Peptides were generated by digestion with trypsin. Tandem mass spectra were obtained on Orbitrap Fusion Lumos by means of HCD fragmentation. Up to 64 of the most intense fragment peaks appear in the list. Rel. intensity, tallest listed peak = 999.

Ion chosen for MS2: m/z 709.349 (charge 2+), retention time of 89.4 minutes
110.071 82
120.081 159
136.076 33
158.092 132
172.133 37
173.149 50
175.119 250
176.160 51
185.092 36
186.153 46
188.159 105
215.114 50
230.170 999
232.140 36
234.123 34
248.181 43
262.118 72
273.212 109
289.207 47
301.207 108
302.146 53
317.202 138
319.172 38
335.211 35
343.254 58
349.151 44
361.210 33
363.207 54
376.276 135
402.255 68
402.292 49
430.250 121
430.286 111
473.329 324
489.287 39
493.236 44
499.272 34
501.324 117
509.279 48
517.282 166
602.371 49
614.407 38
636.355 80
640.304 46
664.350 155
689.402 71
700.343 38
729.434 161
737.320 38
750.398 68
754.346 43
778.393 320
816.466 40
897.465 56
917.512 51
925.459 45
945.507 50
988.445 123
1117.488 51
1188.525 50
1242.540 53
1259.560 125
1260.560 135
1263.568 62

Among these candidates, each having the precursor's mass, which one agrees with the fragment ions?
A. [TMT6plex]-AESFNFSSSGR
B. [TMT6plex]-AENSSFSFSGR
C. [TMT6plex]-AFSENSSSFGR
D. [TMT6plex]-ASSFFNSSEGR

The answer is A, [TMT6plex]-AESFNFSSSGR. Counting the matched b and y ions gives 14 for A, 8 for B, 8 for C and 4 for D.

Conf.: 0.99
Peak assignments: 175.119 = y1; 232.140 = y2; 319.172 = y3; 493.236 = y5; 640.304 = y6; 754.346 = y7; 988.445 = y9; 1117.488 = y10; 301.207 = b1; 430.250 = b2; 517.282 = b3; 664.350 = b4; 778.393 = b5; 925.459 = b6; 158.092 = y1-17; 215.114 = y2-17; 302.146 = y3-17; 737.320 = y7-17; 499.272 = b3-18; 273.212 = a1; 402.255 = a2; 489.287 = a3; 636.355 = a4; 750.398 = a5; 897.465 = a6; 700.343 = p-18^2; 349.151 = int SFN; 120.081 = immonium F; 230.170 = cleaved tag